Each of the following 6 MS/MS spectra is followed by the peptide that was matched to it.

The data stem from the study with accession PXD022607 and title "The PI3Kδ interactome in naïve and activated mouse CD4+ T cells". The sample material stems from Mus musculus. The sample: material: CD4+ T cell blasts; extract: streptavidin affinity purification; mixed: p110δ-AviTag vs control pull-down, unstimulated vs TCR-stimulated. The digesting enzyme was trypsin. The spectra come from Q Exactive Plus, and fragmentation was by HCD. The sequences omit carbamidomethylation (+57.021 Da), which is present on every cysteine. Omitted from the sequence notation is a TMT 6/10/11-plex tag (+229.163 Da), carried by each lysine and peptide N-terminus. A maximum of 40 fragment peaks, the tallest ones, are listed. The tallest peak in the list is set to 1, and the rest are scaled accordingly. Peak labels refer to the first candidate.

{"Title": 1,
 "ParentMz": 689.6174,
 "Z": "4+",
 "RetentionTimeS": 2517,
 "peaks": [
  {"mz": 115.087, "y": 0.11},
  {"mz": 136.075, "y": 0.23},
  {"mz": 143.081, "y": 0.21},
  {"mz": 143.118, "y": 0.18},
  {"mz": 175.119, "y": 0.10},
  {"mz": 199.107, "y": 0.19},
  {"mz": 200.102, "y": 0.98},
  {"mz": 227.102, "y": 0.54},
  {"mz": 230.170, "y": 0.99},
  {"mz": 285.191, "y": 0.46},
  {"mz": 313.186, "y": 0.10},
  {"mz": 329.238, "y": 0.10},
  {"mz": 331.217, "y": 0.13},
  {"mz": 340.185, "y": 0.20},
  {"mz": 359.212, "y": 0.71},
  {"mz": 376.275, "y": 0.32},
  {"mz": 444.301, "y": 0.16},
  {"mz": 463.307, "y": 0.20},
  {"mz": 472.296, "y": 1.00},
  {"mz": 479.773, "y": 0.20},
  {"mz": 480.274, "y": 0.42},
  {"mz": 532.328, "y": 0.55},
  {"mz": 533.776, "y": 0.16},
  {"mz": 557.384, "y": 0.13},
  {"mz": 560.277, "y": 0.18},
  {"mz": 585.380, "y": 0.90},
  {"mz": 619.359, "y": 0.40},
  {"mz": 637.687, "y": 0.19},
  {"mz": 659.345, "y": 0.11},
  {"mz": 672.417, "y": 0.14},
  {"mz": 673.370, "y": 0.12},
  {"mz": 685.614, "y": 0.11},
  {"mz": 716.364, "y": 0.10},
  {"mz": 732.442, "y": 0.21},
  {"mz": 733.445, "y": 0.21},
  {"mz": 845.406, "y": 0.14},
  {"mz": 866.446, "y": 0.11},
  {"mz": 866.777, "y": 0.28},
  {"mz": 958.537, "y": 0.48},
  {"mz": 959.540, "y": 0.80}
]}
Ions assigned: y1 +K at 376.275, y8^2 at 733.445, y11^3 +ERC at 637.687, b1 +V at 329.238, b4 +EEE at 716.364, b5 +E at 845.406, imm. Y at 136.075, cleaved tag at 230.170
Proposed sequence: VEEEEERCQYLQAEKK, very likely, 90%
Modified residues: only the fixed ones
Calculated monoisotopic mass: 2754.4467 Da
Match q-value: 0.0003
Measured neutral mass: 2754.440 Da
Order not fixed by the main ion series: E6-C8, Q9-K15

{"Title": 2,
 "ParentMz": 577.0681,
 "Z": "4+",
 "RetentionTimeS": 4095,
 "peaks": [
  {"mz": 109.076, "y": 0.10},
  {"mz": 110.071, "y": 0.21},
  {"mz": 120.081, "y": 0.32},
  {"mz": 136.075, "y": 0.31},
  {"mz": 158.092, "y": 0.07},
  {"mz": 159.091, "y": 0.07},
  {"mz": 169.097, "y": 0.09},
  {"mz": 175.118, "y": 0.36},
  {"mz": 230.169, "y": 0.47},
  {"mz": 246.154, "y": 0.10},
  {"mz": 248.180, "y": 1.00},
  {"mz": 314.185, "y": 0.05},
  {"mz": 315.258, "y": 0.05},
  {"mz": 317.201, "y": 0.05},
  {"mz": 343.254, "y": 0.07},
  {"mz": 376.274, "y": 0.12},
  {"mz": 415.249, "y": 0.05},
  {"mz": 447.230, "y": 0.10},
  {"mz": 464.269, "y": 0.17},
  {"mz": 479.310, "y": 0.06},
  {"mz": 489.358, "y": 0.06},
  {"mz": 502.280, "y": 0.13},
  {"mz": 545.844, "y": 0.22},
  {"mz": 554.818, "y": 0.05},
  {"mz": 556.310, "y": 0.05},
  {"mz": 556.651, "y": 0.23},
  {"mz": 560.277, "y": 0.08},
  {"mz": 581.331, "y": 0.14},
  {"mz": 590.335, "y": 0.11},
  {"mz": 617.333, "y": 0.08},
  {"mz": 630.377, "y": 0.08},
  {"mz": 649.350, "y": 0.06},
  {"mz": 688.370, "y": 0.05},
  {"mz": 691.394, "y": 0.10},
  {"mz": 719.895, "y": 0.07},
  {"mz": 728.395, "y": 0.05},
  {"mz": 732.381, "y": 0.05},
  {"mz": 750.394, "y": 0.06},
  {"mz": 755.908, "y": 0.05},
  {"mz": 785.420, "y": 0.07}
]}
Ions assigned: y1 +R at 175.118, y4 +GSQ at 447.230, y6 +AV at 617.333, y7 +A at 688.370, y8 +P at 785.420, b1 +I at 343.254, b9^2 at 554.818, b10^2 +A at 590.335, y1-17 at 158.092, b10-18^2 at 581.331, a1 at 315.258, imm. H at 110.071, imm. F at 120.081, cleaved tag at 230.169
Proposed sequence: INLAAATHSAPPFPAAVGSQR, very likely, 90%
Modified residues: only the fixed ones
Calculated monoisotopic mass: 2304.2542 Da
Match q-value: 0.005
Measured neutral mass: 2304.243 Da
Order not fixed by the main ion series: N2-S9, P11-F13, A16-V17, G18-Q20

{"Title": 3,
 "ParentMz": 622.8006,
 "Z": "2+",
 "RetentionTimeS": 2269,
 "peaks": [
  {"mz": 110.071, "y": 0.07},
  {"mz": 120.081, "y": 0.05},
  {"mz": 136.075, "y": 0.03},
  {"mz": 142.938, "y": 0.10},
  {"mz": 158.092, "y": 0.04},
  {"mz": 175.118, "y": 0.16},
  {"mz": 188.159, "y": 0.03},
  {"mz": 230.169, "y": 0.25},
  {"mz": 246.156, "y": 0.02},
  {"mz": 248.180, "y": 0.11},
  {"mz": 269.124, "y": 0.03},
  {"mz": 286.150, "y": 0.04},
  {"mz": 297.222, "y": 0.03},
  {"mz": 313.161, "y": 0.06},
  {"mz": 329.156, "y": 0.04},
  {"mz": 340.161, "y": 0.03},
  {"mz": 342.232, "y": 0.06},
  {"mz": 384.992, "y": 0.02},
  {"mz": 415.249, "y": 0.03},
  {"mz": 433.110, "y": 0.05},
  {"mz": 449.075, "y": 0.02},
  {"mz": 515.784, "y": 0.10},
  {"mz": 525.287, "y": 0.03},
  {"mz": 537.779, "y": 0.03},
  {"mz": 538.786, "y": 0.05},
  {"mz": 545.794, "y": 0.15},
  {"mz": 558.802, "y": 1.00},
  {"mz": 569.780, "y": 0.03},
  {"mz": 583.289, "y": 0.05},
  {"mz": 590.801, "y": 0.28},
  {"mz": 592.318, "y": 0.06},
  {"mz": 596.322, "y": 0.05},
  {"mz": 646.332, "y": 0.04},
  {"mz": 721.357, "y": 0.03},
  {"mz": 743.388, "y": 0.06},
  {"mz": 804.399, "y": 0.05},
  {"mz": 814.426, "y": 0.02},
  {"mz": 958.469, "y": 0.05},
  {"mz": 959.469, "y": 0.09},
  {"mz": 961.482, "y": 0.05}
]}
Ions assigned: y1 +R at 175.118, y5 at 592.318, y6 +E at 721.357, y1-17 at 158.092, y2-17 at 286.150, y7-64 at 804.399, p-64^2 at 590.801, imm. F at 120.081, cleaved tag at 230.169
Proposed sequence: M[Oxidation]M[Oxidation]EAFAQR, very likely, 90%
Modified residues: oxidation on M1 and oxidation on M2
Calculated monoisotopic mass: 1243.5892 Da
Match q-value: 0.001
Measured neutral mass: 1243.587 Da
Order not fixed by the main ion series: M1-M2, A4-Q7

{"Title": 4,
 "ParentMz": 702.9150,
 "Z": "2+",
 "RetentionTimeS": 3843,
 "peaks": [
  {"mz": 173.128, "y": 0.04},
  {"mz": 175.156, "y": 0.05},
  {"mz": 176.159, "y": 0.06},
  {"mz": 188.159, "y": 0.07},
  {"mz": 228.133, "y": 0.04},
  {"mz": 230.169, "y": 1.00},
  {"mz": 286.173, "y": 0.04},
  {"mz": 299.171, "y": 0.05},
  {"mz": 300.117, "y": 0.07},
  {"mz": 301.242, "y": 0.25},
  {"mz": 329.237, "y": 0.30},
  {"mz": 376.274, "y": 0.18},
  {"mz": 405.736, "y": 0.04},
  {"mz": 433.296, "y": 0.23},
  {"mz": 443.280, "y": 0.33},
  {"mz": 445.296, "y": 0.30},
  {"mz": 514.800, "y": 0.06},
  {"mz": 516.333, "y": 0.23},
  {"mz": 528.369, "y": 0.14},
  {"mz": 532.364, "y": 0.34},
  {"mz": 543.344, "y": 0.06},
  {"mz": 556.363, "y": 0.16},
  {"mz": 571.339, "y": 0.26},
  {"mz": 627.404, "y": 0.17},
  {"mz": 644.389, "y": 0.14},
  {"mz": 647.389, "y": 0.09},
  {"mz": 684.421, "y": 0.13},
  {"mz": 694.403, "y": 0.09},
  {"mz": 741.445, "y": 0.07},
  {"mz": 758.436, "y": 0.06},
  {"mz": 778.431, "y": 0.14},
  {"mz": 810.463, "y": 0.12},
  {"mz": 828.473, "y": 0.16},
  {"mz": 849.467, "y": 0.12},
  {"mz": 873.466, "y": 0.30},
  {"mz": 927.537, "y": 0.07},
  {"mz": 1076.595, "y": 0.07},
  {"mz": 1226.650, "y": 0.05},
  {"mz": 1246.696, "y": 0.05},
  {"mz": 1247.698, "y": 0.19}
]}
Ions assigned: y1 +K at 376.274, y2 +G at 433.296, y3 +V at 532.364, y4 +D at 647.389, y5 +M at 778.431, y6 +A at 849.467, y8 +NL at 1076.595, b1 +V at 329.237, b2 +N at 443.280, b3 +L at 556.363, b4 +A at 627.404, b5 +M at 758.436, b6 +D at 873.466, a1 at 301.242, a3 at 528.369, p-17^2 at 694.403, int NL at 228.133, int NLA at 299.171, cleaved tag at 230.169
Proposed sequence: VNLAMDVGK, near certain, 99%
Modified residues: only the fixed ones
Calculated monoisotopic mass: 1403.8212 Da
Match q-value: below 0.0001
Measured neutral mass: 1403.815 Da
Order not fixed by the main ion series: none

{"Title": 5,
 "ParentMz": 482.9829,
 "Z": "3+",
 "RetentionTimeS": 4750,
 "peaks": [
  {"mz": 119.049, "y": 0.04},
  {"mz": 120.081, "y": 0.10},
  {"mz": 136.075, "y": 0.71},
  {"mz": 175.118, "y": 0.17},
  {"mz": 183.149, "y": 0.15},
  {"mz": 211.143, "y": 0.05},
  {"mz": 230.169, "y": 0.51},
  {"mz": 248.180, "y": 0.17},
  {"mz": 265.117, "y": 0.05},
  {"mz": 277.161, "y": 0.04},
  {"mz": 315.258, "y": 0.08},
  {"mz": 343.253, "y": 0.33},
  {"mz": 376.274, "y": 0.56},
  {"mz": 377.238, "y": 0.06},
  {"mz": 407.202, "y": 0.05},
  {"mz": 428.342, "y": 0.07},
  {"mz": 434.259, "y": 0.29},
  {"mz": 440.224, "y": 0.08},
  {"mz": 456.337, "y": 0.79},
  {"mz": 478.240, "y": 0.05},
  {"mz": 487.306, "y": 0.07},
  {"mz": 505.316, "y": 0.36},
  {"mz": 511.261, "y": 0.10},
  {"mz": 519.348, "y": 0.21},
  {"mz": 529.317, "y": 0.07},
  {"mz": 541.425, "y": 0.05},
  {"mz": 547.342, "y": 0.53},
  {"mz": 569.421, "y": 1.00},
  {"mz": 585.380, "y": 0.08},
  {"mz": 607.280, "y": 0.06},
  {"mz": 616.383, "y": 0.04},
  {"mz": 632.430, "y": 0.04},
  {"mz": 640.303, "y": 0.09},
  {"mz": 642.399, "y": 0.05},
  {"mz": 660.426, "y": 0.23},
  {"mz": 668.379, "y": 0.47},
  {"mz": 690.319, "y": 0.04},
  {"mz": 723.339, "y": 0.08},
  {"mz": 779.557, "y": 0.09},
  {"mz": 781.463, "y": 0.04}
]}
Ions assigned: y1 +K at 376.274, y2 +E at 505.316, y3 +Y at 668.379, y4 +I at 781.463, b1 +L at 343.253, b2 +I at 456.337, b3 +I at 569.421, b5 +PI at 779.557, y2-18 at 487.306, a1 at 315.258, a2 at 428.342, a3 at 541.425, int IP-28 at 183.149, int IP at 211.143, imm. Y at 136.075, cleaved tag at 230.169
Proposed sequence: LIIPIYEK, near certain, 99%
Modified residues: only the fixed ones
Calculated monoisotopic mass: 1445.9263 Da
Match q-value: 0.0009
Measured neutral mass: 1445.927 Da
Order not fixed by the main ion series: none

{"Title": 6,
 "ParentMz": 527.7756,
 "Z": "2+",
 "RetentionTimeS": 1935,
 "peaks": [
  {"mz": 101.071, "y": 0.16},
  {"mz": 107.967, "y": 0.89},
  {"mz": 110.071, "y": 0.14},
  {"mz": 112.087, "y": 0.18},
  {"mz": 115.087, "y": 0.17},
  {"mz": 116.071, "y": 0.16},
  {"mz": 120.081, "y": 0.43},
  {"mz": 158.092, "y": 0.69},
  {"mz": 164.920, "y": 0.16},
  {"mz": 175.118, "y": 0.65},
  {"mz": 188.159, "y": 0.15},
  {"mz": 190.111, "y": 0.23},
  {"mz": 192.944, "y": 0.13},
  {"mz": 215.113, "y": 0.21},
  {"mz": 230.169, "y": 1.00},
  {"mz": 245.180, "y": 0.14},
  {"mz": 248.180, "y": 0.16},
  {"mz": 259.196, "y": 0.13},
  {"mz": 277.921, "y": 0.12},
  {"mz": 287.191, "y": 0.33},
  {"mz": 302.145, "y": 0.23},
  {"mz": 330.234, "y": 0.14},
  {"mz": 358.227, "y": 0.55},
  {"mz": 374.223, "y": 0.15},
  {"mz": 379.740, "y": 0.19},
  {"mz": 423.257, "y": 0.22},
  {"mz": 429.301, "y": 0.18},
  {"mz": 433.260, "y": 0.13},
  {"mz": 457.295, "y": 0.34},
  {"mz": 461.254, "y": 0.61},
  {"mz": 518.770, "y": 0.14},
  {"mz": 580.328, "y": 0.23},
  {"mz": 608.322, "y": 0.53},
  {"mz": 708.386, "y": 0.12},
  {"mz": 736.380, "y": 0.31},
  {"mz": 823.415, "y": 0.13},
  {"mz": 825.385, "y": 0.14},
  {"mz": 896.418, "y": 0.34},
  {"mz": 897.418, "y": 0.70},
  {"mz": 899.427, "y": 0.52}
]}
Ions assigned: y1 +R at 175.118, b1 +G at 287.191, b2 +S at 374.223, b3 +S at 461.254, b4 +F at 608.322, b5 +Q at 736.380, b6 +S at 823.415, y1-17 at 158.092, y2-17 at 215.113, y3-17 at 302.145, a1 at 259.196, a3 at 433.260, a4 at 580.328, a5 at 708.386, p-18^2 at 518.770, imm. Q at 101.071, imm. R-17 at 112.087, imm. F at 120.081, cleaved tag at 230.169
Proposed sequence: GSSFQSGR, near certain, 99%
Modified residues: only the fixed ones
Calculated monoisotopic mass: 1053.5406 Da
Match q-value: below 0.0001
Measured neutral mass: 1053.537 Da
Order not fixed by the main ion series: none